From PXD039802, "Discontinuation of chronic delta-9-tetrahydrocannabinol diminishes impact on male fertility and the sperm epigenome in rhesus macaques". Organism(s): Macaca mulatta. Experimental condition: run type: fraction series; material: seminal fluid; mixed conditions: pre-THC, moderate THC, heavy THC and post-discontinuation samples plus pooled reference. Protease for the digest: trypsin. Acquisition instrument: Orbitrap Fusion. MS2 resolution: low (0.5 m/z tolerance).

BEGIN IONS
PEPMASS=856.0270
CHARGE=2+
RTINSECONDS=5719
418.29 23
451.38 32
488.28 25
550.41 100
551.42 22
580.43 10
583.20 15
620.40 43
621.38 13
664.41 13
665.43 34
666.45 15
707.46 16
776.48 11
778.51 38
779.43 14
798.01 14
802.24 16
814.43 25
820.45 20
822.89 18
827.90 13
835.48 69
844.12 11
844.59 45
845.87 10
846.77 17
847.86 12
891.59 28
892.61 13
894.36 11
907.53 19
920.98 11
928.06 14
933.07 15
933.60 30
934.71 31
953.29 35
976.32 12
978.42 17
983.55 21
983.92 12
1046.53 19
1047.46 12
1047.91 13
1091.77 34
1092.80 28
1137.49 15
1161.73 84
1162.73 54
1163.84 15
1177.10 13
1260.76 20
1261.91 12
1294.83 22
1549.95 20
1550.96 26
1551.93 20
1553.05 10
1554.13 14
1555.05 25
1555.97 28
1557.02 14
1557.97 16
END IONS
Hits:
#1 (+304.21)-ISDSLILDVK(+304.21) | 99%
PTMs: a TMTpro tag on the N-terminus and a TMTpro tag on K10
Intensity explained: 48%
Precursor neutral mass: 1710.039 Da
Annotation: 418.29 b1; 451.38 y1; 550.41 y2; 551.42 y2 isotope; 620.40 b3; 621.38 b3 isotope; 665.43 y3; 666.45 y3 isotope; 707.46 b4; 778.51 y4; 779.43 y4 isotope; 820.45 b5; 891.59 y5; 892.61 y5 isotope; 933.60 b6; 1046.53 b7; 1047.46 b7 isotope; 1091.77 y7; 1092.80 y7 isotope; 1161.73 b8; 1162.73 b8 isotope; 1260.76 b9; 1261.91 b9 isotope